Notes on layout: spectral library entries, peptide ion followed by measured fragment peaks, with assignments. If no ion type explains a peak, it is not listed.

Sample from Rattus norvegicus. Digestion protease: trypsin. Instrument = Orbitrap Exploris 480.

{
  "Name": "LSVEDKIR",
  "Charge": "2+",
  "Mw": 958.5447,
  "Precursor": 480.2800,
  "data": [[173.128, 43, "a2+"], [175.119, 96, "y1+"], [201.123, 65, "b2+"], [288.203, 20, "y2+"], [321.682, 14, "y5-H2O++"], [330.688, 8, "y5++"], [380.221, 38, "y6++"], [416.297, 32, "y3+"], [423.737, 46, "y7++"], [471.270, 9, "prec-H2O++"], [531.325, 41, "y4+"], [660.368, 100, "y5+"], [759.436, 68, "y6+"], [846.468, 98, "y7+"]]
}
Chance of being right: 99%